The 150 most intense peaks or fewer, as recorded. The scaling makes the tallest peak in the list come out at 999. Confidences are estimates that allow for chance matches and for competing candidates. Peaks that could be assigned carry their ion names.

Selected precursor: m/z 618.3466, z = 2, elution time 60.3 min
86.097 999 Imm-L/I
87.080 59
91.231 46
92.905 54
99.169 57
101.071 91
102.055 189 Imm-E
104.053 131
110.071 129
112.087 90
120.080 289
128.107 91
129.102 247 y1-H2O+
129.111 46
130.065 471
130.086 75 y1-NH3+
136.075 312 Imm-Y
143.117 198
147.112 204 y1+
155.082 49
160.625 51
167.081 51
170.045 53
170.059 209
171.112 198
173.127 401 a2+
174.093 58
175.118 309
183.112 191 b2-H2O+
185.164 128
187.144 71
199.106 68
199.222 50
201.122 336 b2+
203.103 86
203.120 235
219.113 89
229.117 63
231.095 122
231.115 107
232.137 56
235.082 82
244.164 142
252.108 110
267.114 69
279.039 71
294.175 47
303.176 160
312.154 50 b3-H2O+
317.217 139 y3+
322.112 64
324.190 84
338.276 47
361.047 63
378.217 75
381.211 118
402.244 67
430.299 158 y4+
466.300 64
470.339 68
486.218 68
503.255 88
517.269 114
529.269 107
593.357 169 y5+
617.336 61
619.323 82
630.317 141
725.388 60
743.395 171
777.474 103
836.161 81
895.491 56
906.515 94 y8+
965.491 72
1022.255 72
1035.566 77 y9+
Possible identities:
#1 VTEEALYLGIK [0.99]
Modified residues: none; Formula: C57H94N12O18; Theoretical neutral mass: 1234.6809 Da; Mass error: -1.8 ppm; Matched intensity: 36%; Bond coverage: 6 of 10; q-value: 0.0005; Species: Nitrospira moscoviensis; Neutral mass: 1234.679 Da; Residues whose order the peaks leave open: V1-T2, E4-L6, G9-I10

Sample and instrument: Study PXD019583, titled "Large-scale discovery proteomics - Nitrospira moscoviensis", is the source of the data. The sample comes from Nitrospira moscoviensis. Sample conditions: run type: fraction series; strain: M-1; genome: NZ_CP011801.1; material: cells; medium: NOB mineral salts medium with nitrite; setting: membrane bioreactor, steady state; extract: soluble protein fraction, high pH reversed-phase fractionated; fraction: high pH fraction 4. Enzymatic digestion was performed using trypsin. The experiment used Q Exactive as its mass spectrometer.